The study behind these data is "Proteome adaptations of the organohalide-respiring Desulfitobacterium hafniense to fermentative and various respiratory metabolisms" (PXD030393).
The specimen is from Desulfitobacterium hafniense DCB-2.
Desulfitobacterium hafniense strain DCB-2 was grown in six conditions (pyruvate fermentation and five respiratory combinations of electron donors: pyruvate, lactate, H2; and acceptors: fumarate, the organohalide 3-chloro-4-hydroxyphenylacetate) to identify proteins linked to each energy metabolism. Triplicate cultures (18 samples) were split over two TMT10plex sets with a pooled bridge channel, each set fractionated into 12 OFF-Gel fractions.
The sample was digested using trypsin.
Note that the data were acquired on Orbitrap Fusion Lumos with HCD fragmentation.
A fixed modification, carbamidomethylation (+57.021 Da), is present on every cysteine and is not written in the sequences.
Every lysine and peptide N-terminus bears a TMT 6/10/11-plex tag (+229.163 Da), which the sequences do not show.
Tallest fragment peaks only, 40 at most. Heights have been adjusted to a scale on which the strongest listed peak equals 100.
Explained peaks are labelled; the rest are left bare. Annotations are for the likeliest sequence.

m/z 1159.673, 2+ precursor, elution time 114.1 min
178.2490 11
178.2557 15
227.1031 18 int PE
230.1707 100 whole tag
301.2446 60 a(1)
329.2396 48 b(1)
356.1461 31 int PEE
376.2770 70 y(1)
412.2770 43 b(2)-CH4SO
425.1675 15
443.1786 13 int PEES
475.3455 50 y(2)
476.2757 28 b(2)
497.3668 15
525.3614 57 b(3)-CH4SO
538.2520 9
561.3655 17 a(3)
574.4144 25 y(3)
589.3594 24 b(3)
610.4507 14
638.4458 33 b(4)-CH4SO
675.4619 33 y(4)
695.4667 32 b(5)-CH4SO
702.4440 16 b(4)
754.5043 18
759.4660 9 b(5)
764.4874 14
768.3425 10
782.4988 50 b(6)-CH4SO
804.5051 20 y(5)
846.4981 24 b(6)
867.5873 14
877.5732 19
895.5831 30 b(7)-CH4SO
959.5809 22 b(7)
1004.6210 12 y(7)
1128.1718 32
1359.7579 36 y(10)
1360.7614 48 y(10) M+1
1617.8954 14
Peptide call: VM[+15.9949]LIGSLPEESIETVVK (confident, 99%)
Modified residues: oxidation on M2
Elemental formula: C98[13C]8H182N20[15N]2O32S
Backbone bonds with an ion: 13 of 16
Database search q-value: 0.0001
Organism: Desulfitobacterium hafniense
Neutral mass: 2317.331 Da
Order not fixed by the main ion series: P8-E10, S11-I12